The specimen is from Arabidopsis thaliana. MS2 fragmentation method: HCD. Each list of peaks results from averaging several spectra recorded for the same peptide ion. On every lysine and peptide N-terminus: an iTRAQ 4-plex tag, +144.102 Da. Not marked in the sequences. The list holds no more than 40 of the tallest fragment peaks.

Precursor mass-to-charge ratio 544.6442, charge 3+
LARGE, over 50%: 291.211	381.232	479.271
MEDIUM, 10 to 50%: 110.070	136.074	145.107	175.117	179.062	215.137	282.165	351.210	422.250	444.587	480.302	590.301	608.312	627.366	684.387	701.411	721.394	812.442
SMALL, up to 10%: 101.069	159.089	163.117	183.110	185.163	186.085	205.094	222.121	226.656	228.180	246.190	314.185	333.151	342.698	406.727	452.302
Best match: HVVFGQVIEGMK (confident)
Modified residues: only the fixed ones
Protein: Peptidyl-prolyl cis-trans isomerase CYP20-3, chloroplastic (CYP20-3, P34791)
Organism: Arabidopsis thaliana
Interpreted peaks: {"101.069": "imm(Q)", "110.070": "imm(H)", "145.107": "whole tag", "186.085": "internal GQ", "205.094": "internal FG", "282.165": "b1", "291.211": "y1", "314.185": "b4^2+", "333.151": "internal FGQ", "342.698": "b5^2+", "381.232": "b2", "406.727": "b6^2+", "422.250": "y2", "452.302": "a3", "479.271": "y3", "480.302": "b3", "590.301": "y4-H2O", "608.312": "y4", "627.366": "b4", "684.387": "b5", "721.394": "y5", "812.442": "b6"}